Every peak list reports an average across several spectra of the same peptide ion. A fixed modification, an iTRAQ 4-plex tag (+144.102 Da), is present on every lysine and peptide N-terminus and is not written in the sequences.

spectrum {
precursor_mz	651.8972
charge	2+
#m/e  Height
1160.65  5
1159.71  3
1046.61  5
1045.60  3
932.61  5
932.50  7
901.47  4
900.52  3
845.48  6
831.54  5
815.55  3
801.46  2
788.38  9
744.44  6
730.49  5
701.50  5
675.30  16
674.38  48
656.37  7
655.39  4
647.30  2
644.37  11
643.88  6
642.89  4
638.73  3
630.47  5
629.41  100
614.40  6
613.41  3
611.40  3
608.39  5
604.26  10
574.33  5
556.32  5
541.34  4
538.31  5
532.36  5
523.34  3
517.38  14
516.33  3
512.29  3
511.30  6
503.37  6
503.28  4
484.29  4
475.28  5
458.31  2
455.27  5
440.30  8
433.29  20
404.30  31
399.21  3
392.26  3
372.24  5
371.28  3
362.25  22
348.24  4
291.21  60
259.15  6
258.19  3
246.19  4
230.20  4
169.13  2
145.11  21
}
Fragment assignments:
- y1, 291.21
- y2, 362.25
- y3, 433.29
- y4, 532.36
- y5, 629.41
- y6, 744.44
- y7, 845.48
- y9, 1045.60
- b1, 258.19
- b2, 371.28
- b3, 458.31
- b5, 674.38
- b3-H2O, 440.30
- b4-H2O, 541.34
- b5-H2O, 656.37
- a1, 230.20
- prec-H2O++, 642.89
- tag ion, 145.11
Leading candidate: LLSTDPVAAK (firm, 99%)
Modified residues: only the fixed ones | Molecular formula: C53[13C]6H103N13[15N]2O17 | Residues whose order the peaks leave open: none

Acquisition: The specimen is from Plasmodium falciparum. Tandem mass spectra were obtained by HCD.